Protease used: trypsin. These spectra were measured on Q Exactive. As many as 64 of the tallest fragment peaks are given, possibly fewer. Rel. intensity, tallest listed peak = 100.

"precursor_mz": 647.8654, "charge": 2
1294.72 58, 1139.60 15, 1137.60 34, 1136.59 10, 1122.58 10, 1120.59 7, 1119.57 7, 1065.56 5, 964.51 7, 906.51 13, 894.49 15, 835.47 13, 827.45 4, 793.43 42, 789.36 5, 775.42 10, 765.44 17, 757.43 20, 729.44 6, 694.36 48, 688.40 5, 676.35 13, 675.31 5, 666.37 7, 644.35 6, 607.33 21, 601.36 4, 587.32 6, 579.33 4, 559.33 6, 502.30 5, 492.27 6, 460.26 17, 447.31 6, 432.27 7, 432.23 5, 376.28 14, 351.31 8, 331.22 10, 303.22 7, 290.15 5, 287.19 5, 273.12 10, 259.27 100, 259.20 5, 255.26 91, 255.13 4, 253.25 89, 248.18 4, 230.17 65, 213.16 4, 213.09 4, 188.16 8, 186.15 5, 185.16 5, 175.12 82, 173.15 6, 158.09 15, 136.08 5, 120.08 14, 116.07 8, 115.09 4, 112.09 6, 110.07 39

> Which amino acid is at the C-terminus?
R, that is, arginine.

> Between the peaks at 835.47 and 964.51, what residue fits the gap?
Gap 129.04: glutamate (E), residue mass 129.04.

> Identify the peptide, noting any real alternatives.
(tmt)-TEFSVLVDR
Estimated confidence: 0.99

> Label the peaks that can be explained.
175.12 [y1], 230.17 [whole tag], 1294.72 [parent], 694.36 [b4], 793.43 [b5], 607.33 [b3], 460.26 [b2], 765.44 [a5], 158.09 [y1-NH3], 120.08 [imm F], 835.47 [y7], 906.51 [b6], 676.35 [b4-H2O], 331.22 [b1], 775.42 [b5-H2O], 273.12 [y2-NH3], 666.37 [a4], 303.22 [a1], 964.51 [y8], 432.27 [a2], 112.09 [imm R-NH3], 688.40 [y6], 290.15 [y2], 502.30 [y4], 579.33 [a3], 601.36 [y5]

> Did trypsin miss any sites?
Zero.

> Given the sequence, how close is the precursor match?
That is an error of +2.4 ppm, since the calculated m/z is 647.8639.

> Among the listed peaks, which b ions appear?
b1, b2, b3, b4, b5 and b6.

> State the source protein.
Alpha-mannosidase (KIW84_033128, A0A9D4XW30, Pisum sativum), residues 779 to 787.